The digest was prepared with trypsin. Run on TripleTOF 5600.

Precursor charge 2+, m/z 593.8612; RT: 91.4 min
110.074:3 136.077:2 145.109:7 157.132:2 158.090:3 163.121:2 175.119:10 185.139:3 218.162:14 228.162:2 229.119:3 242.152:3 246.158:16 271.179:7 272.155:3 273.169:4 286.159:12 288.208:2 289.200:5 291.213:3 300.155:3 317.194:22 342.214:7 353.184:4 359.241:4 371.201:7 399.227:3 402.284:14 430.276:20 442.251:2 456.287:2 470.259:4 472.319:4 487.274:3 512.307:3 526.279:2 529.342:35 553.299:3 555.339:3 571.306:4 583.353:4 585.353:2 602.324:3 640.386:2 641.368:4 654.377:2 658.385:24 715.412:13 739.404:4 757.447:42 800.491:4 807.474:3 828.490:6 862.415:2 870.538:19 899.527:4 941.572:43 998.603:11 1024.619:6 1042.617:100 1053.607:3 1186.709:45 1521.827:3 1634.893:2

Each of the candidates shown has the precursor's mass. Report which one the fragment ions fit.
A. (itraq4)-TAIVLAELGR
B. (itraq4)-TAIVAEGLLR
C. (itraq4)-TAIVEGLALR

Choose C, (itraq4)-TAIVEGLALR. Ion types: b and y; matched: 9 for A, 11 for B and 15 for C.

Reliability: high
Fragment assignments: 145.109 is cleaved tag | 158.090 is y1-NH3 | 175.119 is y1 | 218.162 is a1 | 229.119 is internal-VE | 246.158 is b1 | 271.179 is y2-NH3 | 288.208 is y2 | 289.200 is a2 | 300.155 is internal-EGL | 317.194 is b2 | 342.214 is y3-NH3 | 359.241 is y3 | 402.284 is a3 | 430.276 is b3 | 472.319 is y4 | 512.307 is y5-NH3 | 529.342 is b4 | 585.353 is precursor-NH3++ | 640.386 is b5-H2O | 641.368 is y6-NH3 | 658.385 is b5 | 715.412 is b6 | 757.447 is y7 | 800.491 is a7 | 828.490 is b7 | 870.538 is y8 | 899.527 is b8 | 941.572 is y9